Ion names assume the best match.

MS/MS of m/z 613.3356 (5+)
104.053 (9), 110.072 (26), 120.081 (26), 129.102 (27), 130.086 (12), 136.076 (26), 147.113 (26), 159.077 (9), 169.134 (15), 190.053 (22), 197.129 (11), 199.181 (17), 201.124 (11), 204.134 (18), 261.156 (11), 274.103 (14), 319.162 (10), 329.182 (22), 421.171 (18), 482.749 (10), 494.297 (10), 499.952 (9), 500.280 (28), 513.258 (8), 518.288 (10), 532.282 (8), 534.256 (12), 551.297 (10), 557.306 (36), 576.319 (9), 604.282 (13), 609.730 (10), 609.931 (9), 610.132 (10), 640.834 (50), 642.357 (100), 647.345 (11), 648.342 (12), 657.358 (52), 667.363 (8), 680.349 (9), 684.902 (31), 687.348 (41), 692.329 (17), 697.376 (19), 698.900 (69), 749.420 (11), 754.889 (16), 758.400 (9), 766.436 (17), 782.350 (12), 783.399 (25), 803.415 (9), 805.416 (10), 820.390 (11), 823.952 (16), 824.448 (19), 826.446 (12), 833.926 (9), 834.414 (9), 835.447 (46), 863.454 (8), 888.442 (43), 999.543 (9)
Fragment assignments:
H immonium	110.072
y1-H2O	129.102
y1-NH3	130.086
y1	147.113
int. TG	159.077
int. SL	201.124
y2	261.156
int. TGD	274.103
int. GLTG	329.182
b14^3	499.952
y10^2	513.258
y5	534.256
b10^2	557.306
precursor-H2O^5	609.730
precursor-NH3^5	609.931
precursor-NH3^5 isotope	610.132
y13^2	640.834
b6	642.357
y14^2	697.376
b13^2	698.900
b14^2	749.420
y15^2	754.889
y16^2	783.399
b16-H2O^2	826.446
y17^2	833.926
b16^2	835.447
y9	888.442
Best candidate: LRDSLGRTVDLGLTGDLGVVHPSLGDSANK (0.90)
PTMs: none
Error: +8.5 ppm
Matched intensity: 53%
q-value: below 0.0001
Protein match: Complex I assembly factor ACAD9, mitochondrial (Acad9, Q8JZN5)
Protein positions: 475-504
Species: Mus musculus
Precursor neutral mass: 3061.642 Da
Stretches of unproven order: L1-G6, R7-D10, L11-L13, G18-V20, P22-G25, D26-A28

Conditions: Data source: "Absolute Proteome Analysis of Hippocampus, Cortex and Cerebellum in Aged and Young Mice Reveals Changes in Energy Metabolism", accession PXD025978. Material from Mus musculus was analysed. The protease here was trypsin. Measured on Q Exactive HF (HCD).